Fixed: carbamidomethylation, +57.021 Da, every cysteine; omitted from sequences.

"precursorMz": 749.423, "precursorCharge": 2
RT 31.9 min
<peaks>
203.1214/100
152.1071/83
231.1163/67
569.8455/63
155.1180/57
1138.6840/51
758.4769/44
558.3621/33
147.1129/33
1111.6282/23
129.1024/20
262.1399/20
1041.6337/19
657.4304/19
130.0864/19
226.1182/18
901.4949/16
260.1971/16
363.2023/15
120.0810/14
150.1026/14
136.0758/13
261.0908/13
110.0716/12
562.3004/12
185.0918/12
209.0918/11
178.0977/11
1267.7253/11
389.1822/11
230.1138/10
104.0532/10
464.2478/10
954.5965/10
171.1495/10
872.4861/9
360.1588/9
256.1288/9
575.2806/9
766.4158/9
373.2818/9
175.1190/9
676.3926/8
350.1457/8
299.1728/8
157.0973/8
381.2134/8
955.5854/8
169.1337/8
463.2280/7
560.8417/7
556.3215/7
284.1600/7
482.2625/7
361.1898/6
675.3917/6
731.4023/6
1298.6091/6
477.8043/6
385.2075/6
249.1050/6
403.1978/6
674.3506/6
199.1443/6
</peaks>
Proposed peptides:
  VMEPSK[Crotonyl]TVGQLLK (prob. 90%)
Mods: crotonylation on K6
Elemental formula: C67H116N16O20S
Intensity explained: 57%
Backbone bonds with an ion: 10 of 12
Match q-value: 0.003
From protein: Elongation factor Ts (tsf, P0A6P3)
Protein's organism: Escherichia coli
Residues whose order the peaks leave open: V1-M2, G9-Q10
Fragment assignments: 104.05: Imm-M | 129.10: y1-H2O | 130.09: y1-NH3 | 147.11: y1 | 157.10: internal-VG | 185.09: internal-PS | 203.12: a2 | 231.12: b2 | 260.20: y2 | 261.09: internal-ME | 284.16: internal-SK[Crotonyl] | 299.17: internal-GQL | 360.16: b3 | 363.20: internal-PSK[Crotonyl]-H2O | 373.28: y3 | 381.21: internal-PSK[Crotonyl] | 385.21: internal-SK[Crotonyl]T | 477.80: y8^2 | 482.26: internal-PSK[Crotonyl]T | 558.36: y5 | 560.84: y10-H2O^2 | 569.85: y10^2 | 657.43: y6 | 758.48: y7 | 954.60: y8 | 1041.63: y9 | 1138.68: y10 | 1267.73: y11

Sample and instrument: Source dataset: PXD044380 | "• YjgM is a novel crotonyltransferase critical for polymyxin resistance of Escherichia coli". The sample originates from Escherichia coli. Sample details: material: whole-cell protein; genotype: wild type; extract: crotonyl-lysine peptide enrichment. Protease used: trypsin. Data were collected with HCD fragmentation on Q Exactive.